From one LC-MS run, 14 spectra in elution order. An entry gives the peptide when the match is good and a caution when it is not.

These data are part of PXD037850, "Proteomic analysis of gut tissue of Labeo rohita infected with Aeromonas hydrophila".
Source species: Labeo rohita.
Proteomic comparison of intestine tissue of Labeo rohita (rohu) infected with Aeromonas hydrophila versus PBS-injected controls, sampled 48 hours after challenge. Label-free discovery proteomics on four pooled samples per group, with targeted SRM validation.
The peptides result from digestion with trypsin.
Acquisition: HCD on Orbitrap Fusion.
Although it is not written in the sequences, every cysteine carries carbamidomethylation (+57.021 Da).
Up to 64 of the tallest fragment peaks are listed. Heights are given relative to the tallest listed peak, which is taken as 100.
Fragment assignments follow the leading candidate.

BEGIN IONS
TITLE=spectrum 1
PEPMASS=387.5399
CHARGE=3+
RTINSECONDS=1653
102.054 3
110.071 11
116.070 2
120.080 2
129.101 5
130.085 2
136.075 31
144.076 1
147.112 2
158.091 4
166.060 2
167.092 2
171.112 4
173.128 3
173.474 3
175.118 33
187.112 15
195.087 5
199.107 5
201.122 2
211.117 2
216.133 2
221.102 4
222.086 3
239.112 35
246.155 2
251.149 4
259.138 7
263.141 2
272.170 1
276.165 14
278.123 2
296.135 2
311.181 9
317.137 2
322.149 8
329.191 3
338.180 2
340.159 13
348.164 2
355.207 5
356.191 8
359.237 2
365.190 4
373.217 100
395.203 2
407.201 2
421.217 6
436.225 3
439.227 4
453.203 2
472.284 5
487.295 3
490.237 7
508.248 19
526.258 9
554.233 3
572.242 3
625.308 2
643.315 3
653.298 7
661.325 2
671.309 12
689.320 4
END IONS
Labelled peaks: 175.118: y1 +R | 276.165: y2 +T | 373.217: y3 +P | 187.112: y3 2+ | 472.284: y4 +V | 239.112: b2 +TH | 340.159: b3 +T | 439.227: b4 +V | 526.258: b5 +S | 689.320: b6 +Y | 158.091: y1-NH3 | 259.138: y2-NH3 | 355.207: y3-H2O | 356.191: y3-NH3 | 221.102: b2-H2O | 322.149: b3-H2O | 421.217: b4-H2O | 508.248: b5-H2O | 671.309: b6-H2O | 211.117: a2 | 661.325: a6 | 171.112: int(PT-CO) | 173.128: int(TV-CO) | 199.107: int(PT) | 201.122: int(TV) | 338.180: int(HTV) | 110.071: imm(H) | 136.075: imm(Y)
Leading candidate: THTVSYVPTR [99%]
Theoretical neutral mass: 1159.5986 Da | Mass error: -0.6 ppm | Matched intensity: 78% | Backbone bonds with an ion: 8 of 9
Probable co-eluting peptide: LHNALENEHQLAR/4 at m/z 386.95, with 246.155: y2 | 251.149: b2 | 359.237: y3 | 365.190: b3 | 436.225: b4 | 487.295: y4

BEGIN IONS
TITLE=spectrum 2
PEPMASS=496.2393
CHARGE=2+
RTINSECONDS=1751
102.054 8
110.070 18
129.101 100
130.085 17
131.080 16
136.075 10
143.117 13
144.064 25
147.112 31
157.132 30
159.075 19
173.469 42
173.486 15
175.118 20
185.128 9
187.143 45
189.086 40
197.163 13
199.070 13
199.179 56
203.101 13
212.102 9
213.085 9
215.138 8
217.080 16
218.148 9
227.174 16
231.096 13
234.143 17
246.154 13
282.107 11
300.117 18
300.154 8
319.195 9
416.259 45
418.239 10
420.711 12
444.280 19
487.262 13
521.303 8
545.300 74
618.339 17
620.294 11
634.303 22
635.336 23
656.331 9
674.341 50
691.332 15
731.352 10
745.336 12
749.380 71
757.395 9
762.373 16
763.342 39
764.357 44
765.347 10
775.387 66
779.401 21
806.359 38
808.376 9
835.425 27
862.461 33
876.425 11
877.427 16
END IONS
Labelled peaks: 175.118: y1 +R | 246.154: y2 +A | 416.259: y4 +GL | 545.300: y5 +E | 674.341: y6 +E | 775.387: y7 +T | 217.080: b2 +DT | 656.331: y6-H2O | 199.070: b2-H2O | 300.117: b3-H2O | 189.086: a2 | 300.154: int(EGL) | 102.054: imm(E)
Leading candidate: DTTEEGLAR [99%]
Theoretical neutral mass: 990.4618 Da | Mass error: +2.3 ppm | Matched intensity: 26% | Backbone bonds with an ion: 6 of 8
Probable co-eluting peptide: LLEGEETAK/2 at m/z 495.26, with 147.112: y1 | 218.148: y2 | 227.174: b2 | 319.195: y3 | 634.303: y6 | 763.342: y7 | 876.425: y8

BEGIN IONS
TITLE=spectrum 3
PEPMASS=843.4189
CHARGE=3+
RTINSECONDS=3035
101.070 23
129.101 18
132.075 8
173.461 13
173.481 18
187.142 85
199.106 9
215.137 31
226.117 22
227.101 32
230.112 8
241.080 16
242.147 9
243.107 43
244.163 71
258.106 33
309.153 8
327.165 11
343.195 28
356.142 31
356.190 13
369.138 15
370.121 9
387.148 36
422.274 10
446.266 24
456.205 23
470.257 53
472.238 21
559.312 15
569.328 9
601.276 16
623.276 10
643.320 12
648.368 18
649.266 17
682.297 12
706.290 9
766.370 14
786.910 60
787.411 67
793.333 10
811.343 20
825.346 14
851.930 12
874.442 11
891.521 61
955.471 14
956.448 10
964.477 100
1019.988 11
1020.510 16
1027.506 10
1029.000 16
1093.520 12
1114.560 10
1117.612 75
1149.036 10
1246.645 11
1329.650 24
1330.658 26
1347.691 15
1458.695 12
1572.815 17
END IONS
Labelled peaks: 244.163: y2 +PK | 470.257: y4 +PE | 569.328: y5 +V | 891.521: y8 +PPK | 446.266: y8 2+ | 1117.612: y10 +PE | 559.312: y10 2+ | 1572.815: y14 | 786.910: y14 2+ | 964.477: y17 2+ +PEE | 1029.000: y18 2+ +E | 1093.520: y19 2+ +E | 215.137: b2 +TL | 343.195: b3 +Q | 472.238: b4 +E | 601.276: b5 +E | 129.101: y1-H2O | 955.471: y17-H2O 2+ | 1019.988: y18-H2O 2+ | 1149.036: y20-NH3 2+ | 187.142: a2 | 199.106: int(EP-CO) | 226.117: int(PQ) | 227.101: int(EP) | 230.112: int(QT) | 242.147: int(LQ) | 258.106: int(QE) | 309.153: int(PQT-H2O) | 327.165: int(PQT) | 356.142: int(EEP) | 369.138: int(QEE-H2O) | 387.148: int(QEE) | 422.274: int(PPKV) | 456.205: int(EPQT) | 648.368: int(PEPPKV) | 682.297: int(PEEPQT) | 101.070: imm(Q) | 787.411: y14 2+ M+1
Leading candidate: TLQEEPEEPQTEPEPPKVPEPK [99%]
Theoretical neutral mass: 2527.2330 Da | Mass error: +0.7 ppm | Matched intensity: 75% | Backbone bonds with an ion: 10 of 21

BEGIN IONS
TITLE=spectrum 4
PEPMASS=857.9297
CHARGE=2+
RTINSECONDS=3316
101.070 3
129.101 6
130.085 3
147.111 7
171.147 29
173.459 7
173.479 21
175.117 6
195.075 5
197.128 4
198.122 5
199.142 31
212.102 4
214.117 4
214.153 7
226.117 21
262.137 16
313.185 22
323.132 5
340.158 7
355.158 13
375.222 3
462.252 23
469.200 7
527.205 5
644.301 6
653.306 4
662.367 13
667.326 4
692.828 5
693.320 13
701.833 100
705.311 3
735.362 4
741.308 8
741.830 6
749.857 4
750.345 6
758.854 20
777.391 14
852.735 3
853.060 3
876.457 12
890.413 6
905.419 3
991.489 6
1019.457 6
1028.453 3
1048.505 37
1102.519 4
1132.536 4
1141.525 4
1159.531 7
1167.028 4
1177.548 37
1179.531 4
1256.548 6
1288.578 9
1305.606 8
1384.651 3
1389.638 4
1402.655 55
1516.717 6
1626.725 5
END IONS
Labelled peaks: 147.111: y1 +K | 262.137: y2 +D | 375.222: y3 +I | 462.252: y4 +S | 662.367: y6 +SI | 777.391: y7 +D | 876.457: y8 +V | 991.489: y9 +D | 1048.505: y10 +G | 1177.548: y11 +E | 1305.606: y12 +Q | 653.306: y12 2+ | 1402.655: y13 +P | 701.833: y13 2+ | 758.854: y14 2+ +N | 199.142: b2 +VV | 313.185: b3 +N | 129.101: y1-H2O | 130.085: y1-NH3 | 1159.531: y11-H2O | 1288.578: y12-NH3 | 644.301: y12-H2O 2+ | 1384.651: y13-H2O | 692.828: y13-H2O 2+ | 693.320: y13-NH3 2+ | 750.345: y14-NH3 2+ | 171.147: a2 | 198.122: int(PQ-CO) | 212.102: int(NP) | 214.117: int(VN) | 226.117: int(PQ) | 340.158: int(NPQ) | 355.158: int(PQE) | 469.200: int(NPQE) | 527.205: int(PQEGD) | 101.070: imm(Q)
Leading candidate: VVNPQEGDVDSISIDK [99%]
Theoretical neutral mass: 1713.8421 Da | Mass error: +1.6 ppm | Matched intensity: 79% | Backbone bonds with an ion: 13 of 15 | Source protein: Catechol O-methyltransferase domain-containing protein 1 (H4Q32_016261, A0ABQ8M7R9) | Species: Labeo rohita
Probable co-eluting peptide: QLEDEQNSLKEQLEEEEEAKR/3 at m/z 858.74, with 175.117: y1 | 890.413: y7 | 1019.457: y8 | 1132.536: y9 | 1389.638: y11

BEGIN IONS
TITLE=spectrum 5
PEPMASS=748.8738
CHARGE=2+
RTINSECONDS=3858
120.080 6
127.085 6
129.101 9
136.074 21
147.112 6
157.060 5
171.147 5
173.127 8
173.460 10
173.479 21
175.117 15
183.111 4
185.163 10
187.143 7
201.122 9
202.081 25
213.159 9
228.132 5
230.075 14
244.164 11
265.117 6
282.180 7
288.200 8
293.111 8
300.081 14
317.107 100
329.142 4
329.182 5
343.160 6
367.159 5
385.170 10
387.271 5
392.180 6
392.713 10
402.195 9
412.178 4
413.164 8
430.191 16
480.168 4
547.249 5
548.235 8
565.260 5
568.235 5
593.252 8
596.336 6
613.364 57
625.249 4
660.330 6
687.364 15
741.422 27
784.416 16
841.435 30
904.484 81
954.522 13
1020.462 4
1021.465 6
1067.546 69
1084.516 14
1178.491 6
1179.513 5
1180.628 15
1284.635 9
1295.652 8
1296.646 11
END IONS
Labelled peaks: 175.117: y1 +R | 288.200: y2 +L | 387.271: y3 +V | 613.364: y5 +PE | 741.422: y6 +Q | 904.484: y7 +Y | 1067.546: y8 +Y | 1180.628: y9 +L | 1295.652: y10 +D | 202.081: b2 +SN | 317.107: b3 +D | 430.191: b4 +L | 593.252: b5 +Y | 596.336: y5-NH3 | 300.081: b3-NH3 | 412.178: b4-H2O | 413.164: b4-NH3 | 402.195: a4 | 565.260: a5 | 185.163: int(VL-CO) | 213.159: int(VL) | 230.075: int(ND) | 343.160: int(NDL) | 392.180: int(DLY) | 136.074: imm(Y) | 1296.646: y10 M+1
Leading candidate: SNDLYYQPEVLR [99%]
Theoretical neutral mass: 1495.7307 Da | Mass error: +1.6 ppm | Matched intensity: 64% | Backbone bonds with an ion: 9 of 11 | Source protein: Pro convertase subtilisin kexin type 1 like (ROHU_030876, A0A498LPE7) | Species: Labeo rohita

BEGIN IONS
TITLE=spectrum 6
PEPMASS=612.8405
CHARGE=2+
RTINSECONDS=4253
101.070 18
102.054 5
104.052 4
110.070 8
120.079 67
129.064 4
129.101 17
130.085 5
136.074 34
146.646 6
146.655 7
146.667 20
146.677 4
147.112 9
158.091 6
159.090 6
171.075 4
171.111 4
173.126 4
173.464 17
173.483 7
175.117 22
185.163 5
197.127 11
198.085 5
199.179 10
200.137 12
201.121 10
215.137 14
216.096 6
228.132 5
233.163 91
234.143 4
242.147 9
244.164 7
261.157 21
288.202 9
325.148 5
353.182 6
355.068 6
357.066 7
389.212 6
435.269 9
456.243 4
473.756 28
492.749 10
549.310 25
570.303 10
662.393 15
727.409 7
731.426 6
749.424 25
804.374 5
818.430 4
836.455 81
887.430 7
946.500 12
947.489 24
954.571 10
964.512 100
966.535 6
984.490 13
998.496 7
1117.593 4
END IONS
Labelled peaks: 175.117: y1 +R | 288.202: y2 +L | 435.269: y3 +F | 549.310: y4 +N | 662.393: y5 +I | 749.424: y6 +S | 836.455: y7 +S | 964.512: y8 +Q | 261.157: b2 +FI | 389.212: b3 +Q | 158.091: y1-NH3 | 946.500: y8-H2O | 947.489: y8-NH3 | 473.756: y8-H2O 2+ | 233.163: a2 | 173.126: int(SI-CO) | 198.085: int(QS-H2O) | 200.137: int(IN-CO) | 201.121: int(SI) | 216.096: int(QS) | 228.132: int(IN) | 242.147: int(IQ) | 101.070: imm(Q) | 120.079: imm(F)
Leading candidate: FIQSSINFLR [99%]
Theoretical neutral mass: 1223.6663 Da | Mass error: +0.2 ppm | Matched intensity: 65% | Backbone bonds with an ion: 8 of 9

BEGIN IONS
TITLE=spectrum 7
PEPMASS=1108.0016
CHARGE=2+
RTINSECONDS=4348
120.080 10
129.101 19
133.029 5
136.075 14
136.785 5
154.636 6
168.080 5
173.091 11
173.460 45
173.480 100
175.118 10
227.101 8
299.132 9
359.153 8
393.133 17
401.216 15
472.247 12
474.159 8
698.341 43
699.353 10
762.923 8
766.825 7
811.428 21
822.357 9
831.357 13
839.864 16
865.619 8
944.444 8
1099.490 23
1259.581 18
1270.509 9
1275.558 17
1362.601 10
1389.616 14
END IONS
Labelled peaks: 175.118: y1 +R | 401.216: y3 +PE | 472.247: y4 +A | 698.341: y6 +PE | 811.428: y7 +I | 1259.581: y11 | 359.153: b3 +KDD | 227.101: b2-NH3 | 120.080: imm(F) | 136.075: imm(Y)
Leading candidate: KDDGTFYEFGEDIPEAPER [90%]
Theoretical neutral mass: 2213.9753 Da | Mass error: +6.0 ppm | Matched intensity: 29% | Backbone bonds with an ion: 7 of 18

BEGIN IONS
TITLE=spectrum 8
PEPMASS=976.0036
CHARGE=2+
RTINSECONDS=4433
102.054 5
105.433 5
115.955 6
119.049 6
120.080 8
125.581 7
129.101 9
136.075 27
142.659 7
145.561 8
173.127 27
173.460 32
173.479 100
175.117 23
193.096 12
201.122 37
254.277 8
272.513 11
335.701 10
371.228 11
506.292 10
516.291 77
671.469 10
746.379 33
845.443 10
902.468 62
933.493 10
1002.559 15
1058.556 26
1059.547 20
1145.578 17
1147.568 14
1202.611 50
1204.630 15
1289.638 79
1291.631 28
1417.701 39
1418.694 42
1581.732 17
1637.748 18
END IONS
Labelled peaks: 175.117: y1 +R | 516.291: y4 +PMI | 746.379: y6 +TE | 845.443: y7 +V | 902.468: y8 +G | 1058.556: y10 +GV | 1145.578: y11 +S | 1202.611: y12 +G | 1289.638: y13 +S | 1417.701: y14 +Q | 201.122: b2 +SL | 371.228: b4 +LG | 173.127: a2 | 102.054: imm(E) | 136.075: imm(Y) | 1418.694: y14 M+1
Leading candidate: SLLGYQSGSGVGVTEPMIR [99%]
Theoretical neutral mass: 1949.9881 Da | Mass error: +2.3 ppm | Matched intensity: 60% | Backbone bonds with an ion: 12 of 18

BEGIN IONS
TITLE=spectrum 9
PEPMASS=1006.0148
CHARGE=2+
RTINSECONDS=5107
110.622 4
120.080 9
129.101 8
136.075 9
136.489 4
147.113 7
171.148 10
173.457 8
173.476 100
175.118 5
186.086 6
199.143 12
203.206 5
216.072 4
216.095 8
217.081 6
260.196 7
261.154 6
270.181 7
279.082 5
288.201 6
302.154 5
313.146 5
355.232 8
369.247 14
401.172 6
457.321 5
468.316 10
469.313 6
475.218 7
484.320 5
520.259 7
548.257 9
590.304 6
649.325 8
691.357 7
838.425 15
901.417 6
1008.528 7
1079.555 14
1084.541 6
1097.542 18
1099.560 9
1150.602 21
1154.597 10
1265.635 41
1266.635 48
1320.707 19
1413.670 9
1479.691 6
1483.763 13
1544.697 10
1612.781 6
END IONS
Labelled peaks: 147.113: y1 +K | 260.196: y2 +L | 1097.542: y9 | 1265.635: y11 +PA | 199.143: b2 +VV | 355.232: b4 +VG | 468.316: b5 +L | 129.101: y1-H2O | 171.148: a2 | 270.181: int(VGL) | 302.154: int(GLM) | 369.247: int(VVGL) | 475.218: int(PVYD) | 136.075: imm(Y) | 1266.635: y11 M+1
Leading candidate: VVVGLMM[+15.9949]PAPVYDAYELK [60%]; VVVGLM[+15.9949]MPAPVYDAYELK [30%]
The peaks do not settle the modification site.
Source protein: Annexin (ROHU_022198, A0A498M537) | Species: Labeo rohita

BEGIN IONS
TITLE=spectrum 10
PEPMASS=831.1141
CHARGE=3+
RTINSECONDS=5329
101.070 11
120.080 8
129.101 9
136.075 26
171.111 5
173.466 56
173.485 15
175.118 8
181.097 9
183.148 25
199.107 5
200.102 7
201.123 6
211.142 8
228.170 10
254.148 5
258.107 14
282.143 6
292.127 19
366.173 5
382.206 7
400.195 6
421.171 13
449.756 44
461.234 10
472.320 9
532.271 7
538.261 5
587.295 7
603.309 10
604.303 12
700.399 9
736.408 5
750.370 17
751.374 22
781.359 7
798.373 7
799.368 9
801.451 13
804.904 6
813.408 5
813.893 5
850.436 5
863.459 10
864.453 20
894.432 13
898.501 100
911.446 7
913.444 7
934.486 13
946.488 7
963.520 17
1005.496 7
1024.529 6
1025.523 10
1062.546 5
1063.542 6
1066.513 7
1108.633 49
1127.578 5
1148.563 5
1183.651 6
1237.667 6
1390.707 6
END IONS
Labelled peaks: 175.118: y1 +R | 700.399: y6 | 801.451: y7 +T | 898.501: y8 +P | 449.756: y8 2+ | 1108.633: y10 +PI | 1237.667: y11 +E | 604.303: b5 | 751.374: b6 +F | 864.453: b7 +L | 963.520: b8 +V | 946.488: b8-NH3 | 171.111: int(PT-CO) | 181.097: int(PT-H2O) | 183.148: int(PI-CO) | 199.107: int(PT) | 200.102: int(AQ) | 211.142: int(PI) | 258.107: int(QE) | 292.127: int(QY) | 421.171: int(YQE) | 101.070: imm(Q) | 120.080: imm(F) | 136.075: imm(Y)
Leading candidate: LAQQYFLVYQEPIPTGQLVQR [99%]
Theoretical neutral mass: 2490.3271 Da | Mass error: -2.7 ppm | Matched intensity: 56% | Backbone bonds with an ion: 10 of 20 | Source protein: ATPase family AAA domain-containing protein 2 (ROHU_036856, A0A498MTZ4) | Species: Labeo rohita
Probable co-eluting peptide: QQGIQENLIQSDAQALFAAGEQK/3 at m/z 829.75, with 461.234: y4 | 532.271: y5 | 750.370: y7 | 863.459: y8 | 911.446: b8 | 934.486: y9 | 1024.529: b9 | 1062.546: y10

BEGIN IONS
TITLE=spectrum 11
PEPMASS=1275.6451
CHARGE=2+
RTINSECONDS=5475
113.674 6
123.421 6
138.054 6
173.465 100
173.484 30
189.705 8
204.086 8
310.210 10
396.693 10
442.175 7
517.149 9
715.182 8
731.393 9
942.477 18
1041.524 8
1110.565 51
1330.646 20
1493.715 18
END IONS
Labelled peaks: 942.477: y9 | 1110.565: y11 +PA | 1330.646: y13 +GY | 1493.715: y14 +Y | 310.210: b3-H2O
Leading candidate: LLTLCEVEVYGYPAPDGENVALK [60%]

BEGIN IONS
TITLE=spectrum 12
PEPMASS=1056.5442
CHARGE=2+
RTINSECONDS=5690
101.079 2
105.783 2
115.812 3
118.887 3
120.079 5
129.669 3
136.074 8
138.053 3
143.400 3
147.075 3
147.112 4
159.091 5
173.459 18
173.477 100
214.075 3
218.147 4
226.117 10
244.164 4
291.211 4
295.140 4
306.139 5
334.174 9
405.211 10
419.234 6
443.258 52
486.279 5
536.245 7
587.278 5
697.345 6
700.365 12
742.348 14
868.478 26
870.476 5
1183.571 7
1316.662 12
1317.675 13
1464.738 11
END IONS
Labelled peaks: 147.112: y1 +K | 218.147: y2 +A | 443.258: y4 +PQ | 868.478: y8 | 1316.662: y12 | 334.174: b3 +VAY | 405.211: b4 +A | 536.245: b5 +M | 306.139: int(AYA) | 120.079: imm(F) | 136.074: imm(Y) | 1317.675: y12 M+1
Leading candidate: VAYAMLFGDYLPQSIPQAK [90%]
Theoretical neutral mass: 2111.0761 Da | Mass error: -1.1 ppm | Matched intensity: 40% | Backbone bonds with an ion: 8 of 18 | Source protein: Sel-1-like protein (ROHU_020617, A0A498N1D0) | Species: Labeo rohita

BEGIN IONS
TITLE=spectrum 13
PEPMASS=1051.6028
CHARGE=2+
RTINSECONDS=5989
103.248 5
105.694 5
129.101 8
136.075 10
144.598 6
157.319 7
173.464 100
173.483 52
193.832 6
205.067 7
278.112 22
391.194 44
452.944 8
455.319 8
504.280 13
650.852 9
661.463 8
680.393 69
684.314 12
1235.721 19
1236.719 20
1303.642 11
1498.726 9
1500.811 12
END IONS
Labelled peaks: 680.393: y6 | 1235.721: y11 | 278.112: b2 +NY | 391.194: b3 +L | 504.280: b4 +L | 129.101: y1-H2O | 136.075: imm(Y) | 1236.719: y11 M+1
Leading candidate: NYLLVTYPFLVVPPLPEK [90%]
Theoretical neutral mass: 2101.1864 Da | Mass error: +2.2 ppm | Matched intensity: 44% | Backbone bonds with an ion: 5 of 17

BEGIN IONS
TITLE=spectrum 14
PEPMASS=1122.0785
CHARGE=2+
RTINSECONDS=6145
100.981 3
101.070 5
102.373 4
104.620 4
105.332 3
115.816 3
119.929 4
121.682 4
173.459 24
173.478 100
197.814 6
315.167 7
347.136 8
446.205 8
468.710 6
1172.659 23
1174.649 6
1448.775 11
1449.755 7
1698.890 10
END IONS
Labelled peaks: 1172.659: y12 | 1448.775: y14 +FE | 1698.890: y16 +SY | 315.167: b3 +VSQ | 446.205: b4 +M | 347.136: int(SQM) | 101.070: imm(Q)
Leading candidate: VSQMVSYFEPLIMAAIGTASK [90%]
Theoretical neutral mass: 2242.1378 Da | Mass error: +2.1 ppm | Matched intensity: 29% | Backbone bonds with an ion: 5 of 20